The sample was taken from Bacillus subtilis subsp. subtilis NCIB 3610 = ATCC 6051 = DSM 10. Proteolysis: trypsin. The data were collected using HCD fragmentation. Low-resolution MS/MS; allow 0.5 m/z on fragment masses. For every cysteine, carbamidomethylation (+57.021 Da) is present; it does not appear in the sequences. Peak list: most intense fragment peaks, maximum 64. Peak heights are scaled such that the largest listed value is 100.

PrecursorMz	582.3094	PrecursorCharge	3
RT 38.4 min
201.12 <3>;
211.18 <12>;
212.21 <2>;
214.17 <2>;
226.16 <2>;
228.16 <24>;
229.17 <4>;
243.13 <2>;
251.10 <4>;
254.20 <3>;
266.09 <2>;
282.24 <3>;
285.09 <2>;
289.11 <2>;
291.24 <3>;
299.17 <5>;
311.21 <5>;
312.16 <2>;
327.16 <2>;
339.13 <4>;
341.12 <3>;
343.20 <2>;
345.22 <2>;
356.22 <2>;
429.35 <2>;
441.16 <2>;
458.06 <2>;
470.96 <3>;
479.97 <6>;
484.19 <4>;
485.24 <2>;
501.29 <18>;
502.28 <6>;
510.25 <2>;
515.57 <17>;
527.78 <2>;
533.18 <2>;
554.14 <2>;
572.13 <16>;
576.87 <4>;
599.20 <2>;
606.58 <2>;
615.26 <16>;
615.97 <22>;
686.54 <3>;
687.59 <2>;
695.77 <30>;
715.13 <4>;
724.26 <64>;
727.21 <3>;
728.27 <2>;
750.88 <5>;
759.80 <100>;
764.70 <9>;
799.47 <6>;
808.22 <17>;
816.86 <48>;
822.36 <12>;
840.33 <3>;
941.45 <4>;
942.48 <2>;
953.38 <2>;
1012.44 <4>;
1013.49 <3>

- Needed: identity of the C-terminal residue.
  R (arginine).

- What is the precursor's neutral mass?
  1743.906 Da, i.e. (m/z − 1.00728) × 3.

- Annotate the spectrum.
  501.29 = y4, 479.97 = y8^2, 515.57 = y9^2, 572.13 = y10^2, 615.26 = y11^2, 695.77 = y12^2, 724.26 = y13^2, 759.80 = y14^2, 816.86 = y15^2, 228.16 = b2, 299.17 = b3, 356.22 = b4, 808.22 = y15-NH3^2, 211.18 = b2-NH3, 339.13 = b4-NH3, 502.28 = y4 iso1

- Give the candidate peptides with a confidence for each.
  LNAGCSLATLQDGLRR (secure, 99%)